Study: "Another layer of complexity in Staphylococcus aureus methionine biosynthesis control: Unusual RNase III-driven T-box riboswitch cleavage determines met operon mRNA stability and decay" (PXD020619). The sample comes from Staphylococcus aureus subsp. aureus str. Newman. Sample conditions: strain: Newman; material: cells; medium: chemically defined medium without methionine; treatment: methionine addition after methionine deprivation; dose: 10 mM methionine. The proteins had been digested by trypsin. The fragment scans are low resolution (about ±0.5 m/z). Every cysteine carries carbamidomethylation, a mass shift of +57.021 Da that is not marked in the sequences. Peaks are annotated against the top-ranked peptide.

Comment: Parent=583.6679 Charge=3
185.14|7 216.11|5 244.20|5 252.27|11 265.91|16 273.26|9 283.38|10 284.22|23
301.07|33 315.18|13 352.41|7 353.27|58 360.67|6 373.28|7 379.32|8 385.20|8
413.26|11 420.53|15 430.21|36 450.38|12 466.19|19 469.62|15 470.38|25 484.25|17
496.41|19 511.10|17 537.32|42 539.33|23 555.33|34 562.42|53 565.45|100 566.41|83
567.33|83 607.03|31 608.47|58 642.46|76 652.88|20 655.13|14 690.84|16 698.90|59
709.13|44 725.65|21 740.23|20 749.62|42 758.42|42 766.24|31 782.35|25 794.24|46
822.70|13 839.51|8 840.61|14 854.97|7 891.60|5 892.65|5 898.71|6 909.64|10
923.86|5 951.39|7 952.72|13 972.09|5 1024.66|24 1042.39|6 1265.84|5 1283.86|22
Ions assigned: {"216.11": "b3", "252.27": "y2", "315.18": "b4", "353.27": "y3", "430.21": "b5", "466.19": "y4", "537.32": "y5", "562.42": "b12-H2O 2+", "607.03": "b13 2+", "608.47": "y6", "642.46": "b7 or b14 2+", "698.90": "b15 2+", "749.62": "b16 2+", "794.24": "y8 or y16-H2O 2+", "840.61": "b9", "891.60": "y9-H2O", "909.64": "y9", "1024.66": "b11-H2O", "1042.39": "b11", "1265.84": "b14-H2O", "1283.86": "b14"}
Best match: SGAVDIVVVDSVAALTPK[Label:13C(6)15N(2)]
Reliability: confident, 99%
Also possible: none
Modified residues: a heavy SILAC label on K18 | Molecular formula: C71[13C]6H133N17[15N]2O26 | Mass error: +0.4 ppm | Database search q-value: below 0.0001 | Organism: Staphylococcus aureus | Precursor neutral mass: 1747.982 Da